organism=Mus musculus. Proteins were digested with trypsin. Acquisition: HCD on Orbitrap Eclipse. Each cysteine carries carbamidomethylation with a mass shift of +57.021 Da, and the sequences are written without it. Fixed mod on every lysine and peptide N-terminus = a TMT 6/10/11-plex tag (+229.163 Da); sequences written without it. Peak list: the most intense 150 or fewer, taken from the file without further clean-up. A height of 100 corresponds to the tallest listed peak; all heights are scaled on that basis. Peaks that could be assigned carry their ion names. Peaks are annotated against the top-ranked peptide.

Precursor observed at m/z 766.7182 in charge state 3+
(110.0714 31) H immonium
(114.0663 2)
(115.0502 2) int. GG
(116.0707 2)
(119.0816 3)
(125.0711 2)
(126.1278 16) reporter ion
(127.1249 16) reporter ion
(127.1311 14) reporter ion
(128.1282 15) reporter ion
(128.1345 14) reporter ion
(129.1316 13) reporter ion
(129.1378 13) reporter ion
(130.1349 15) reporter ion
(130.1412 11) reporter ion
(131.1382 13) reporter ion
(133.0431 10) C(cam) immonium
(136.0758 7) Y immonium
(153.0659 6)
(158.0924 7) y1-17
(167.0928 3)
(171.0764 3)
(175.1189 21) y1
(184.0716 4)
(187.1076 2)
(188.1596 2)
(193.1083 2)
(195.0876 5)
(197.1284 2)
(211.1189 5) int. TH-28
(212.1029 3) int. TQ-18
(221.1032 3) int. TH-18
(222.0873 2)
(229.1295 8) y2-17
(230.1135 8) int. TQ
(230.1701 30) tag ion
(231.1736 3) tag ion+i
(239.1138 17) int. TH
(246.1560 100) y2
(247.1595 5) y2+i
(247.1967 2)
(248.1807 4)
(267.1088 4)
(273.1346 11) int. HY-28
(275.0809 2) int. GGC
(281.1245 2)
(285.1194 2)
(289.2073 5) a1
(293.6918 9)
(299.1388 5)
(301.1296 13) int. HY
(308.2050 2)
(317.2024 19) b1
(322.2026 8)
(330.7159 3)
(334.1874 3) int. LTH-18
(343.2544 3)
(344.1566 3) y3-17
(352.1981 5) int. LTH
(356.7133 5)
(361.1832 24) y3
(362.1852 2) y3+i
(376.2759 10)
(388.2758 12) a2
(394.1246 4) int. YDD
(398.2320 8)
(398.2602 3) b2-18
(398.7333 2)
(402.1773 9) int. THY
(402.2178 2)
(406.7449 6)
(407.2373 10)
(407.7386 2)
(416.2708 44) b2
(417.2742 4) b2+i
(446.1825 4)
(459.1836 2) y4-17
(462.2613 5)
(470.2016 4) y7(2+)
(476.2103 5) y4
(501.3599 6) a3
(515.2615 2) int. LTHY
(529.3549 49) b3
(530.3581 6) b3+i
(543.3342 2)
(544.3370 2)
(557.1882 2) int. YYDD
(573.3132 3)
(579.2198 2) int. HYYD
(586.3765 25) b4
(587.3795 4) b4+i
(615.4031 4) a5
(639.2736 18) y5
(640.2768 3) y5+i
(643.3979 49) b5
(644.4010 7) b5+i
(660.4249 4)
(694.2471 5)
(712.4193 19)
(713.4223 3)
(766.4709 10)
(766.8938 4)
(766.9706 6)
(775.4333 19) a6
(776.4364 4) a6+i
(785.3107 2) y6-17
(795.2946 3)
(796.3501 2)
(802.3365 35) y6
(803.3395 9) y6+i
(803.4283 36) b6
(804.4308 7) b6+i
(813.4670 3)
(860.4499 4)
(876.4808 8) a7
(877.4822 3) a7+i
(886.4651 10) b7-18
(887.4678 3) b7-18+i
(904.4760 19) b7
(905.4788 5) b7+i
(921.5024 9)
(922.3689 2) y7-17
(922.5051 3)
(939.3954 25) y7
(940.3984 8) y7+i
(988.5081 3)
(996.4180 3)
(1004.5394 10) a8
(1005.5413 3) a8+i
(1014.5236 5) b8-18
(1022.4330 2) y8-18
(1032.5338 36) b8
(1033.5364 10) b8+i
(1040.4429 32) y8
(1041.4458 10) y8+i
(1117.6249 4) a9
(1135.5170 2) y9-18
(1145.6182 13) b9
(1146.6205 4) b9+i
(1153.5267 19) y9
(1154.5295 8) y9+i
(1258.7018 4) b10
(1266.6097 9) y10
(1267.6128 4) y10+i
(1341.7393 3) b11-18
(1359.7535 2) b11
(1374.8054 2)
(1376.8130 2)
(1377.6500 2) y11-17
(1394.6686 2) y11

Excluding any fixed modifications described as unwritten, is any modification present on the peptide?
No reportable modification.

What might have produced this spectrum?
  SVIGGCTQLLTHYYDDAR (very high)

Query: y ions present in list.
y1, y2, y3, y4, y5, y6, y7, y8, y9, y10 and y11.

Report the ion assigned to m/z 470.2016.
The peak at m/z 470.2016 is y7(2+): the last 7 residues (HYYDDAR), charge 2+.